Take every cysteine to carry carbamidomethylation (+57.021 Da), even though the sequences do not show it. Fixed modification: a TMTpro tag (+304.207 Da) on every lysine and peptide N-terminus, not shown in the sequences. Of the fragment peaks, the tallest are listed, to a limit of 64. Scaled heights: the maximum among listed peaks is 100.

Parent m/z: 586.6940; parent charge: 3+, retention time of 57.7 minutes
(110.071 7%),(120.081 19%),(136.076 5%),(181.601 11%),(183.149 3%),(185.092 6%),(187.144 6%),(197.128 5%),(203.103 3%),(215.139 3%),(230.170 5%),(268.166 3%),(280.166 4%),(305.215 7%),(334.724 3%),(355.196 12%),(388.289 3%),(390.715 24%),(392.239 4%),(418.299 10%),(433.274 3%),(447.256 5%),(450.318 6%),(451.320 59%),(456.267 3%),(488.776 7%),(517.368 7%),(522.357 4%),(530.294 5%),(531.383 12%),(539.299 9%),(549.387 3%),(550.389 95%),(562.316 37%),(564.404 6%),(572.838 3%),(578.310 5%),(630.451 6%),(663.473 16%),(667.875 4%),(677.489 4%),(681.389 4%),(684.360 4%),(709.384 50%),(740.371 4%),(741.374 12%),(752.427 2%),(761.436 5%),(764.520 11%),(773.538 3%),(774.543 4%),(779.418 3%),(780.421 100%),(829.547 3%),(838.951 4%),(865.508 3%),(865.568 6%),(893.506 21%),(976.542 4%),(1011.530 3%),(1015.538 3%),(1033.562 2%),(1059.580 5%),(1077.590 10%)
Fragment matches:
y1	451.320
y2	550.389
y3	663.473
y4	764.520
y5	865.568
b2	433.274
b3	562.316
b4	709.384
b5	780.421
b6	893.506
b7-H2O	976.542
b8-H2O	1077.590
a4	681.389
a5	752.427
a6	865.508
int TT-H2O	185.092
int LT-CO	187.144
int LT-H2O	197.128
int TT	203.103
int LT	215.139
F immonium	120.081
intact tag	305.215
Shortlist:
  GAEFALTTIVK | 99%
Modified residues: only the fixed ones | Calculated monoisotopic mass: 1757.0584 Da | Mass error: +1.0 ppm | Bonds covered: 9 of 10 | Taxon: Mus musculus | Order taken from the database: G1-A2

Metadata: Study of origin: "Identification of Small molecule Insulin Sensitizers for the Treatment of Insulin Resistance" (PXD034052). The material is from Mus musculus. Sample details: multiplex: pooled TMTpro-16plex channels of mixed experimental conditions. The protease here was trypsin. Spectra from Orbitrap Eclipse, fragmentation method HCD.